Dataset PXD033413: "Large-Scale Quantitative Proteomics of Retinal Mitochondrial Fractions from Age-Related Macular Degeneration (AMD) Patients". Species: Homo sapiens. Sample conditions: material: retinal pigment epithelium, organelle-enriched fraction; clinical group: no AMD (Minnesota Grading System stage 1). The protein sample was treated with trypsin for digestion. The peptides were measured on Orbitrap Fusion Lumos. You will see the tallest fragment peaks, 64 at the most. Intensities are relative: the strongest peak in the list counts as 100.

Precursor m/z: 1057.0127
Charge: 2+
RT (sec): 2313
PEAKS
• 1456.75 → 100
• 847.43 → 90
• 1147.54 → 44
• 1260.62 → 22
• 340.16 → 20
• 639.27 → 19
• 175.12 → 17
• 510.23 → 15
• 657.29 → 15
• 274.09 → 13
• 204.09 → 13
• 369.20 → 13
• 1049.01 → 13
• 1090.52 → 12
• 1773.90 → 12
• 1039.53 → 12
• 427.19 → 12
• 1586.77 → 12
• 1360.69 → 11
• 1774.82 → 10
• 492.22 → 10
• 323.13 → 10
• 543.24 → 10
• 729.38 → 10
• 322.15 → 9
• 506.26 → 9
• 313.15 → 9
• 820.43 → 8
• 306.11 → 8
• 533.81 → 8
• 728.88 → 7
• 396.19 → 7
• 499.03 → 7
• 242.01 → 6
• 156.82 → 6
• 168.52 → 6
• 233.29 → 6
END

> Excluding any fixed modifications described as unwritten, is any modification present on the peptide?
No, there is none to report.

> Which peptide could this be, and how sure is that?
  NPQSTEPVLGGGEPPFHGHR [0.99]

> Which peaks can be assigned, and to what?
* 175.12 = y1
* 313.15 = int. PQS
* 322.15 = b3-H2O
* 323.13 = b3-NH3
* 340.16 = b3
* 369.20 = y3
* 427.19 = b4
* 506.26 = y4
* 510.23 = b5-H2O
* 543.24 = int. PQSTE
* 639.27 = b6-H2O
* 657.29 = b6
* 728.88 = y14++
* 729.38 = y14++ 13C
* 847.43 = y7
* 1090.52 = y10
* 1147.54 = y11
* 1260.62 = y12
* 1456.75 = y14

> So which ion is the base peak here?
The peak at m/z 1456.75 is the ion y14, which here means the last 14 residues (PVLGGGEPPFHGHR), charge 1+.

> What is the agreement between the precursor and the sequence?
Referenced to the computed m/z of 1057.0141, the error is -1.3 ppm.